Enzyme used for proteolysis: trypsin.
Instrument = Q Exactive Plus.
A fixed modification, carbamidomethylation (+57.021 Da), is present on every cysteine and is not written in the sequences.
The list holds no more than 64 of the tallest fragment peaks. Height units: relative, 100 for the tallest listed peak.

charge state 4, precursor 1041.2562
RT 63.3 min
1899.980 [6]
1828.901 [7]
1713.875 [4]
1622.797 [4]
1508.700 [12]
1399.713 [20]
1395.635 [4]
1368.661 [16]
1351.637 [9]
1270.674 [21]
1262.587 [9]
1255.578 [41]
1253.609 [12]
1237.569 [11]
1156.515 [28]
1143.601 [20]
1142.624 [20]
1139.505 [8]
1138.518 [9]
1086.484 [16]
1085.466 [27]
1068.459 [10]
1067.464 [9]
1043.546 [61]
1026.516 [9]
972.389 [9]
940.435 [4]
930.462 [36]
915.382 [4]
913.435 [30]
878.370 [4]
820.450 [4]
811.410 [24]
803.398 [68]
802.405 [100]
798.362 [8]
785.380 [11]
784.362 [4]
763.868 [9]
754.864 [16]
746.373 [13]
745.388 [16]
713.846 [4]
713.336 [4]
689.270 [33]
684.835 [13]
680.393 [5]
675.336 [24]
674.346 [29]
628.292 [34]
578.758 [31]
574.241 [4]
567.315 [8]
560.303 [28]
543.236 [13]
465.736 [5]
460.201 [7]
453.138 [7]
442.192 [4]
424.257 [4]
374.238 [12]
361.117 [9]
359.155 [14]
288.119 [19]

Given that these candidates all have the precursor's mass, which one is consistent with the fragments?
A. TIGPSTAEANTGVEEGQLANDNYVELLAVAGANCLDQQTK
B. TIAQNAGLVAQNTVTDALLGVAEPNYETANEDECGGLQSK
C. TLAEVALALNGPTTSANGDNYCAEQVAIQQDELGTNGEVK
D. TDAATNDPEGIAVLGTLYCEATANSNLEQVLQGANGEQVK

Candidate D: TDAATNDPEGIAVLGTLYCEATANSNLEQVLQGANGEQVK. b and y ions matched: 0 for A, 0 for B, 0 for C and 22 for D.

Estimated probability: 0.99
Peak labels: y3 at 374.238, y5 at 560.303, y6 at 674.346, y7 at 745.388, y8 at 802.405, y9 at 930.462, y9²⁺ at 465.736, y10 at 1043.546, y11 at 1142.624, y12 at 1270.674, y13 at 1399.713, y16 at 1713.875, b3 at 288.119, b4 at 359.155, b5 at 460.201, b6 at 574.241, b7 at 689.270, b10 at 972.389, b11 at 1085.466, b12 at 1156.515, b13 at 1255.578, b14 at 1368.661, y8-NH3 at 785.380, y9-NH3 at 913.435, y10-NH3 at 1026.516, b5-H2O at 442.192, b11-H2O at 1067.464, b13-H2O at 1237.569, b14-NH3 at 1351.637, b17-NH3 at 1622.797, internal-CEA at 361.117, internal-PEGIAV at 567.315, b11-H2O 13C at 1068.459